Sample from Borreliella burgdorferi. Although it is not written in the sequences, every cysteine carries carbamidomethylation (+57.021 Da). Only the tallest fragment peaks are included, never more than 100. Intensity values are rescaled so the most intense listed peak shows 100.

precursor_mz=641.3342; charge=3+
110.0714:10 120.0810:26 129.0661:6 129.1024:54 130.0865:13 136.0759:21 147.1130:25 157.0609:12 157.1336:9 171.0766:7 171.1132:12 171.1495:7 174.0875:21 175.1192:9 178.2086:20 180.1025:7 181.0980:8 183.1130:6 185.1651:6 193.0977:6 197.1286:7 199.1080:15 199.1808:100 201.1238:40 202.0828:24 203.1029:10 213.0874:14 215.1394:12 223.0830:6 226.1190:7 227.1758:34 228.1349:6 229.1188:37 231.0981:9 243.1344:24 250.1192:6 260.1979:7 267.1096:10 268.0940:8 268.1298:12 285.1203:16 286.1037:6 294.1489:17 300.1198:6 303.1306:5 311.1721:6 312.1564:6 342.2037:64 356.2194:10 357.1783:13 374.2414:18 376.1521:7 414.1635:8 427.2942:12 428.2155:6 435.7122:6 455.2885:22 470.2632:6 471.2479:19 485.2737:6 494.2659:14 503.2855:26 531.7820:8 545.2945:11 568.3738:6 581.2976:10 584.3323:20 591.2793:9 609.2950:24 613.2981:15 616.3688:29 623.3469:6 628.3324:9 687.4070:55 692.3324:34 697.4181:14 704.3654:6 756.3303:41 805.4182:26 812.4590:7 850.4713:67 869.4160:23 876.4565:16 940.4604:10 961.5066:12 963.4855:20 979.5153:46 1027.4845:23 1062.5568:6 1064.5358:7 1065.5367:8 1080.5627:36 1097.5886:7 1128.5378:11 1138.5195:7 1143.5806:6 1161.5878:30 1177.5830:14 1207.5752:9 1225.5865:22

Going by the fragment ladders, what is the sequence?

The neutral mass calculated from the precursor m/z 641.3342 and charge 3+ is 1920.981 Da.

From the C-terminus, the y series, with water plus one proton (19.018) as its origin:
y1 147.1130: +128.0952 = K
y2 294.1489: +147.0359 = M(+15.99)
y4 494.2659: +200.1170 = a gap, perhaps L/I + S, or T + V
y5 609.2950: +115.0291 = D
y6 756.3303: +147.0353 = M(+15.99)
y7 869.4160: +113.0857 = L/I
y8 940.4604: +71.0444 = A
y9 1027.4845: +87.0241 = S
y10 1128.5378: +101.0533 = T
y11 1225.5865: +97.0487 = P
End of the y ladder to MH+: 696.40 = a stretch that the mass alone does not identify

b ladder as read from the N-terminus, with a proton (1.007) as the base:
b2 227.1758: +226.1685 = perhaps L/I + L/I
b3 342.2037: +115.0279 = D
b4 455.2885: +113.0848 = L/I
b5 568.3738: +113.0853 = L/I
b6 697.4181: +129.0443 = E

Partial sequence: [gap 226.1685]DLLEPTSALM[+15.9949]D[gap 200.1170]M[+15.9949]K. Leu and Ile weigh the same, so both are written L.

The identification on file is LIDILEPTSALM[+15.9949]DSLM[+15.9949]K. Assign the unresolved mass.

226.1685: LI, 226.168 by calculation
200.1170: SL, 200.116 by calculation
Total: 1920.979 Da calculated, 1920.981 Da from the precursor.

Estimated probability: 99%
Matched peaks:
147.1130 y1 +K
294.1489 y2 +M[+15.9949]
494.2659 y4 +SL
609.2950 y5 +D
756.3303 y6 +M[+15.9949]
869.4160 y7 +L
940.4604 y8 +A
1027.4845 y9 +S
1128.5378 y10 +T
1225.5865 y11 +P
613.2981 y11^2
227.1758 b2 +LI
342.2037 b3 +D
455.2885 b4 +I
568.3738 b5 +L
697.4181 b6 +E
129.1024 y1-H2O
130.0865 y1-NH3
545.2945 y5-CH4SO
591.2793 y5-H2O
692.3324 y6-CH4SO
805.4182 y7-CH4SO
876.4565 y8-CH4SO
963.4855 y9-CH4SO
1064.5358 y10-CH4SO
1161.5878 y11-CH4SO
1207.5752 y11-H2O
581.2976 y11-CH4SO^2
199.1808 a2
427.2942 a4
961.5066 parent^2
356.2194 internal-ILE
357.1783 internal-PTSA
376.1521 internal-LM[+15.9949]D
470.2632 internal-PTSAL
471.2479 internal-DILE
1065.5367 y10-CH4SO M+1